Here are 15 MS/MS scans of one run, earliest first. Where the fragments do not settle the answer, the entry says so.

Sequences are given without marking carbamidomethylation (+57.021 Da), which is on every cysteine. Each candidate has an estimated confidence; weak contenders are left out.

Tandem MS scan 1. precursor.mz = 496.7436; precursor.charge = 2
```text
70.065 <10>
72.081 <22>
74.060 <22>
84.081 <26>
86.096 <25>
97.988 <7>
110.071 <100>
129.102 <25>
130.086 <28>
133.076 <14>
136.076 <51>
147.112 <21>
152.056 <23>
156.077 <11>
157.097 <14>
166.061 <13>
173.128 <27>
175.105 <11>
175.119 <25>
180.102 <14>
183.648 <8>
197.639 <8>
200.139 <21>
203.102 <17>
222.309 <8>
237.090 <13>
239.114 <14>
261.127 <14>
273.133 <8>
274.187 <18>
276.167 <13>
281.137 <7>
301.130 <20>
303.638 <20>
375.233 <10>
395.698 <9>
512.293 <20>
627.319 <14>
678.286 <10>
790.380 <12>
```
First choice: TTYDHVTR (prob. 99%)
Fragment assignments: 72.081 imm. V | 74.060 a1 | 110.071 imm. H | 136.076 imm. Y | 175.105 a2 | 175.119 y1 | 203.102 b2 | 276.167 y2 | 375.233 y3 | 395.698 y6(2+) | 512.293 y4 | 627.319 y5 | 790.380 y6

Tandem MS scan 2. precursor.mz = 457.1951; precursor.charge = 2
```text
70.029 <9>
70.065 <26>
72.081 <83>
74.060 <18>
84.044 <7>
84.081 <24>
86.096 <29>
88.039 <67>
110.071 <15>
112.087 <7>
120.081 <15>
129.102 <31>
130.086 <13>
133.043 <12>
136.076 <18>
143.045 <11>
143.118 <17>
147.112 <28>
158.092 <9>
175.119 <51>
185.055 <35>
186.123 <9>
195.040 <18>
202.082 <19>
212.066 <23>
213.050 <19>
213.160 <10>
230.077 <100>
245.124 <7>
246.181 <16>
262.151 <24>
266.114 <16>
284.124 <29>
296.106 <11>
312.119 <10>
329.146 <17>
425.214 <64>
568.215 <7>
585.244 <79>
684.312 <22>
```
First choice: DNVCYSR (prob. 99%)
Fragment assignments: 72.081 imm. V | 88.039 a1 | 112.087 imm. R-17 | 133.043 imm. C(cam) | 136.076 imm. Y | 158.092 y1-17 | 175.119 y1 | 202.082 a2 | 212.066 b2-18 | 213.050 b2-17 | 230.077 b2 | 245.124 y2-17 | 262.151 y2 | 284.124 y4-18(2+) | 312.119 b3-17 | 329.146 b3 | 425.214 y3 | 568.215 y4-17 | 585.244 y4 | 684.312 y5

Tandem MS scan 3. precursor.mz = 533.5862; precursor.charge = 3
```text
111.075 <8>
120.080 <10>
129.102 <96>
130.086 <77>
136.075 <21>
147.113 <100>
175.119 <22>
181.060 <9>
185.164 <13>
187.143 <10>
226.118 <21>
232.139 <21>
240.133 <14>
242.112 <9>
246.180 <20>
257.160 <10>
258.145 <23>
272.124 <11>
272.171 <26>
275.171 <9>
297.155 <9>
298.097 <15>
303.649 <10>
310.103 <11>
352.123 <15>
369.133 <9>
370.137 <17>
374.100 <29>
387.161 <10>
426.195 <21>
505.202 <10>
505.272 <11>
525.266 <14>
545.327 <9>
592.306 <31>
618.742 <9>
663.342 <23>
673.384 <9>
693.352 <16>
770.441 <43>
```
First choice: QDM[Oxidation]ATEHPQAEVVK (prob. 90%)
Fragment assignments: 129.102 y1-18 | 130.086 y1-17 | 147.113 y1 | 246.180 y2 | 297.155 int. PQA | 374.100 b3-17 | 426.195 int. PQAE | 525.266 int. PQAEV | 545.327 y5 | 673.384 y6 | 770.441 y7

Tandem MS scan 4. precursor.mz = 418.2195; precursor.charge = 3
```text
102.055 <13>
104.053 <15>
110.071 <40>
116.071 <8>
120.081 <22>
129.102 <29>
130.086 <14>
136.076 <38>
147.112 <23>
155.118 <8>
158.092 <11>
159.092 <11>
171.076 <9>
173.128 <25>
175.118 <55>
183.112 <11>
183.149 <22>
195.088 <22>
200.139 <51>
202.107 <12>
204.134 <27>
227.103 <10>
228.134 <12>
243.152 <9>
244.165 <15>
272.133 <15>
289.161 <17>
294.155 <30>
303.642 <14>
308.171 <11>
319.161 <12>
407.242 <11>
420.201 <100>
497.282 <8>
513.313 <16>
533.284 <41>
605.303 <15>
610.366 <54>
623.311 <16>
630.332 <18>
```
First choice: VGHLSEPLMNR (prob. 99%)
Fragment assignments: 102.055 imm. E | 104.053 imm. M | 110.071 imm. H | 129.102 a2 | 158.092 y1-17 | 175.118 y1 | 195.088 int. GH | 227.103 int. EP | 272.133 y2-17 | 289.161 y2 | 294.155 b3 | 308.171 int. GHL | 407.242 b4 | 420.201 y3 | 533.284 y4 | 605.303 b6-18 | 623.311 b6 | 630.332 y5

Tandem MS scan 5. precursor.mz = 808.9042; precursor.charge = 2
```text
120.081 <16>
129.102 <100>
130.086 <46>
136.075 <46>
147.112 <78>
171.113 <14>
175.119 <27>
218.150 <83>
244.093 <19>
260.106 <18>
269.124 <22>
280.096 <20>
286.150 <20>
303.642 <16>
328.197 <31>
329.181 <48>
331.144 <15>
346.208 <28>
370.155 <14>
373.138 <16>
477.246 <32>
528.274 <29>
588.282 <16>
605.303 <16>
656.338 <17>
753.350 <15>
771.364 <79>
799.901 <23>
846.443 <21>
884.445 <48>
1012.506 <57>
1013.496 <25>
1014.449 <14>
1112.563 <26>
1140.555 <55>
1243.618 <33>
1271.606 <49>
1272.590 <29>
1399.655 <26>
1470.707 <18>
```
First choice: ERLEQDLQQMQAK (prob. 99%)
Fragment assignments: 129.102 y1-18 | 130.086 y1-17 | 147.112 y1 | 218.150 y2 | 244.093 int. QD | 260.106 int. QM | 269.124 b2-17 | 286.150 b2 | 328.197 y3-18 | 329.181 y3-17 | 331.144 int. MQA | 346.208 y3 | 373.138 int. EQD | 477.246 y4 | 528.274 b4 | 588.282 y5-17 | 605.303 y5 | 656.338 b5 | 753.350 b6-18 | 771.364 b6 | 799.901 precursor-18(2+) | 846.443 y7 | 884.445 b7 | 1012.506 b8 | 1112.563 a9 | 1140.555 b9 | 1271.606 b10 | 1399.655 b11 | 1470.707 b12

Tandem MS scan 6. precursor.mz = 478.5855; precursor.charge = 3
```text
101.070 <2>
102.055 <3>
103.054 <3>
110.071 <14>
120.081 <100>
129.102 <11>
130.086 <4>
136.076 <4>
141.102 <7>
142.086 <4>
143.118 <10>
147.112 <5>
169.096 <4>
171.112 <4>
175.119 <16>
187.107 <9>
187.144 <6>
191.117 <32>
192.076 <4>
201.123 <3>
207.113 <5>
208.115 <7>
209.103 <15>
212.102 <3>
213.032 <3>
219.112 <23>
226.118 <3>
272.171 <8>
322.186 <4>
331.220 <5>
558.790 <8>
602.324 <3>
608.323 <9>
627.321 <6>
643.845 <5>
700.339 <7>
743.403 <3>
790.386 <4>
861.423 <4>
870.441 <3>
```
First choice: FAVGTAGLGAEERR (prob. 90%)
Fragment assignments: 102.055 imm. E | 120.081 imm. F | 143.118 int. AV-28 | 171.112 int. AV | 175.119 y1 | 191.117 a2 | 219.112 b2 | 331.220 y2 | 558.790 y11(2+) | 608.323 y12(2+) | 643.845 y13(2+) | 700.339 y6-17 | 870.441 y8-17

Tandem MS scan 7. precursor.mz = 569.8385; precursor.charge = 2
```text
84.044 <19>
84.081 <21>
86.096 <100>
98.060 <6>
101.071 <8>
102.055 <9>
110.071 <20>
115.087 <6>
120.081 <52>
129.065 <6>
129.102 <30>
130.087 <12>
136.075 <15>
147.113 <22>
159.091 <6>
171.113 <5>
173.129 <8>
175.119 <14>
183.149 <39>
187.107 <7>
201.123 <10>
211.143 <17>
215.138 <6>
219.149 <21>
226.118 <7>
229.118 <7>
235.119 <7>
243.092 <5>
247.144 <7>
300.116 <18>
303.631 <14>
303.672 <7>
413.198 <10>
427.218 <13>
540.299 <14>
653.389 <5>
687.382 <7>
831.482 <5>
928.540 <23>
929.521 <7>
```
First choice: LPPTVEIIEK (prob. 90%)
Fragment assignments: 84.044 imm. E-18 | 84.081 imm. K-17 | 86.096 imm. L/I | 102.055 imm. E | 129.102 y1-18 | 130.087 y1-17 | 147.113 y1 | 183.149 a2 | 211.143 b2 | 427.218 int. PTVE | 540.299 int. PTVEI | 653.389 int. PTVEII | 831.482 y7 | 928.540 y8

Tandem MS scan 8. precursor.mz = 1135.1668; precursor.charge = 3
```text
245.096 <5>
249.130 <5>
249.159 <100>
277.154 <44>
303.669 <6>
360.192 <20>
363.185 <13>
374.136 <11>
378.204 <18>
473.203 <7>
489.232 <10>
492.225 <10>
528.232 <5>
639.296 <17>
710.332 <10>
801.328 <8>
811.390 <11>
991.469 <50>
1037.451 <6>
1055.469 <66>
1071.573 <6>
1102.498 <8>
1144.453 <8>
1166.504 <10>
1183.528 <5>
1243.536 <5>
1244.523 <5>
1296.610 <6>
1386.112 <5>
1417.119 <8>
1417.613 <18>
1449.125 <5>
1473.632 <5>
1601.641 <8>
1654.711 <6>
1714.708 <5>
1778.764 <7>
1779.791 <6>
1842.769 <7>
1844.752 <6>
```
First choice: YITEPEM[Oxidation]VFEEHEVNEDIQPM[Oxidation]TAFESEK (prob. 90%)
Fragment assignments: 245.096 int. PM[Oxidation] | 249.159 a2 | 277.154 b2 | 360.192 b3-18 | 363.185 y3 | 374.136 int. PEM[Oxidation] | 378.204 b3 | 473.203 int. PEM[Oxidation]V | 489.232 b4-18 | 492.225 y4 | 528.232 y9(2+) | 639.296 y5 | 710.332 y6 | 811.390 y7 | 991.469 y9-64 | 1037.451 y9-18 | 1055.469 y9 | 1166.504 y10-17 | 1183.528 y10 | 1296.610 y11 | 1417.119 y24-64(2+) | 1417.613 y24-64(2+)+i | 1449.125 y24(2+) | 1654.711 y14

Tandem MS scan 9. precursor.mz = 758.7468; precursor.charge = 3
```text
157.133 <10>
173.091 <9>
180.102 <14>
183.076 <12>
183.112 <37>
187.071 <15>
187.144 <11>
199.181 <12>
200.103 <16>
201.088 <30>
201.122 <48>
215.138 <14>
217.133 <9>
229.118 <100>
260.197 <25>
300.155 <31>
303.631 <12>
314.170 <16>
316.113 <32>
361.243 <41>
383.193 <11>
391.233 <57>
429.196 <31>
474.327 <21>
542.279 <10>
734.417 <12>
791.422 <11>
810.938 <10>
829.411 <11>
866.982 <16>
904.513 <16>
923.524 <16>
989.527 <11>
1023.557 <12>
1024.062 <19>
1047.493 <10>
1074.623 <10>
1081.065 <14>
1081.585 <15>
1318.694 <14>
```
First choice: LDAELIQYREDLNQVITIK (prob. 90%)
Fragment assignments: 173.091 int. AE-28 | 183.076 int. AE-18 | 187.071 int. DA | 187.144 int. IT-28 | 201.088 int. AE | 201.122 a2 | 215.138 int. IT | 229.118 b2 | 260.197 y2 | 300.155 b3 | 314.170 int. AEL | 316.113 int. DAE | 361.243 y3 | 429.196 b4 | 474.327 y4 | 542.279 b5 | 866.982 y14(2+) | 923.524 y15(2+) | 1023.557 y17(2+) | 1024.062 y17(2+)+i | 1081.065 y18(2+)
Apparently also in the isolation window: AQDEGLLSDVVPFK, charge 2, m/z 759.40; its peaks: 200.103 b2 | 391.233 y3 | 791.422 y7 | 904.513 y8 | 1074.623 y10

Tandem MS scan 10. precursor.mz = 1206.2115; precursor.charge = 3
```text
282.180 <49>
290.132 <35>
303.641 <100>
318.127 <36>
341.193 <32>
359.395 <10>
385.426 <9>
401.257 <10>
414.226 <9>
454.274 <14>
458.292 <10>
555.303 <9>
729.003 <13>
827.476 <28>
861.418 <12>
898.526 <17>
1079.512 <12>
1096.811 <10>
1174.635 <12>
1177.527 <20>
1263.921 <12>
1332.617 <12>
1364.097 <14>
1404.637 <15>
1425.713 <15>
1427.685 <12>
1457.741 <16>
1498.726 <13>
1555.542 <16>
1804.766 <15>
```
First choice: MWPLAFGSGM[Oxidation]GLGM[Oxidation]AYSNCQHDFQAPYLLHGK (prob. 60%)
Fragment assignments: 282.180 int. PLA | 290.132 a2 | 318.127 b2 | 341.193 y3 | 454.274 y4 | 827.476 y7 | 898.526 y8 | 1364.097 y24(2+) | 1404.637 b14-64 | 1425.713 y12

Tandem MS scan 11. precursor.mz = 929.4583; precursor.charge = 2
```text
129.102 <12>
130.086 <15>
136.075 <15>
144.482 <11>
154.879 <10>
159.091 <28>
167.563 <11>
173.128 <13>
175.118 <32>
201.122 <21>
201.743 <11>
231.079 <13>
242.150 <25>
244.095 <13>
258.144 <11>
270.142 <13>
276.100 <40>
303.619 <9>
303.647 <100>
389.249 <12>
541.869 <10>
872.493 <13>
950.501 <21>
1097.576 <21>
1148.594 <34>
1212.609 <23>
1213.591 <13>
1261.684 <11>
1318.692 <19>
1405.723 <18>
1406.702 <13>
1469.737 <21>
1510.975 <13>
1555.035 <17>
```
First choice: SGMISGLDFSDIM[Oxidation]VTIR (prob. 90%)
Fragment assignments: 175.118 y1 | 258.144 int. ISG | 276.100 b3 | 389.249 y3 | 950.501 y8 | 1097.576 y9 | 1148.594 y10-64 | 1212.609 y10 | 1261.684 y11-64 | 1469.737 y13

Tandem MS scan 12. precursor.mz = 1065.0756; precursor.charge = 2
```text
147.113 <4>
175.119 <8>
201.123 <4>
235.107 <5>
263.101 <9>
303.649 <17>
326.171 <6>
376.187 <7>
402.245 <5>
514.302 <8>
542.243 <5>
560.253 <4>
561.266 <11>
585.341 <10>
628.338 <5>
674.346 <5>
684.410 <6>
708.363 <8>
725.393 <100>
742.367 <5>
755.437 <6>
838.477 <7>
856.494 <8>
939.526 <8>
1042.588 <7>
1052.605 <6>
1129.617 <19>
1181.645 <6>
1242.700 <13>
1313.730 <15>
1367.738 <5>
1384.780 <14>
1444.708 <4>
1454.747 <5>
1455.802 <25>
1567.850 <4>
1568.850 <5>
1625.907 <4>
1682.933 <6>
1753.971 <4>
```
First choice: NLQFEIDRLIAALADAEAR (prob. 90%)
Fragment assignments: 175.119 y1 | 561.266 y5 | 1129.617 b9 | 1242.700 b10 | 1313.730 b11 | 1367.738 b12-17 | 1384.780 b12 | 1568.850 b14

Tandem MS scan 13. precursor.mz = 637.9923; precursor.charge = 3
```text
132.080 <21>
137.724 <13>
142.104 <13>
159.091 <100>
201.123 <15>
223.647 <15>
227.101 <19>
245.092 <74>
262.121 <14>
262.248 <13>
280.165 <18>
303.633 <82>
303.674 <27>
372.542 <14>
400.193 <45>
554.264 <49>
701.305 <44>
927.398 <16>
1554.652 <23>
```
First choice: RGADPGM[Oxidation]PEPTVLSLLWG (prob. 90%)
Fragment assignments: 159.091 imm. W | 201.123 int. TV | 227.101 int. PE | 262.121 y2 | 400.193 b4 | 554.264 b6 | 701.305 b7 | 927.398 b9

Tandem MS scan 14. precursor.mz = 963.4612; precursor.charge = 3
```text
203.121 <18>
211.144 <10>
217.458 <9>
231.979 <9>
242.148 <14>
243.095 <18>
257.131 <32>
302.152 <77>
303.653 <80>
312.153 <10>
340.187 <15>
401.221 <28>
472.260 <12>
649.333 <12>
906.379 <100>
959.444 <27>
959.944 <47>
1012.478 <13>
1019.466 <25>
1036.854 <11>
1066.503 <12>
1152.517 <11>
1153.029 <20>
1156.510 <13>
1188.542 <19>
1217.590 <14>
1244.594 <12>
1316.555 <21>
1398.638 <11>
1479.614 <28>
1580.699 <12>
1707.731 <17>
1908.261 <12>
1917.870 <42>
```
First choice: GIMVLAGDTLPIEVYCHLPVMCEDR (prob. 90%)
Fragment assignments: 211.144 int. LP | 242.148 int. LAG | 302.152 b3 | 340.187 int. PIE | 401.221 b4 | 906.379 y7 | 959.444 y15(2+) | 959.944 y15(2+)+i | 1019.466 y8 | 1066.503 y17(2+) | 1152.517 y19(2+) | 1156.510 y9 | 1244.594 y21(2+) | 1316.555 y10 | 1479.614 y11 | 1707.731 y13 | 1917.870 y15

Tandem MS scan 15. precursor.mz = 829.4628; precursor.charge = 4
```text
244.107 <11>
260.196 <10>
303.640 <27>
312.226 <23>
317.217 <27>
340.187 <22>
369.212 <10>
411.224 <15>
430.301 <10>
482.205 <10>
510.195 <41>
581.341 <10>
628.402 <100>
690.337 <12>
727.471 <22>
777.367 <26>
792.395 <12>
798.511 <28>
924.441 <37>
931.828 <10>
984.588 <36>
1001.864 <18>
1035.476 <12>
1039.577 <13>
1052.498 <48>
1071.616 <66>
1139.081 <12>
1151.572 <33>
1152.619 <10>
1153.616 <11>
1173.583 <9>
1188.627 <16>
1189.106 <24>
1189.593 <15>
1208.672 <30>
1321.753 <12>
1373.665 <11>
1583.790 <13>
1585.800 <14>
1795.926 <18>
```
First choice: VVLPIEAPIRMMITSQDVLHSWAVPTLGLK (prob. 90%)
Fragment assignments: 260.196 y2 | 312.226 b3 | 317.217 y3 | 340.187 int. PIE | 369.212 int. AVPT | 411.224 int. PIEA | 430.301 y4 | 628.402 y6 | 727.471 y7 | 798.511 y8 | 931.828 y25(3+) | 984.588 y9 | 1001.864 y27(3+) | 1039.577 y28(3+) | 1071.616 y10 | 1208.672 y11 | 1321.753 y12

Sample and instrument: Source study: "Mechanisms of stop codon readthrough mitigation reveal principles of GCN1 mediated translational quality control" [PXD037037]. The study's record names Caenorhabditis elegans and Homo sapiens. The protease here was trypsin. Instrument: Q Exactive HF; fragmentation: HCD.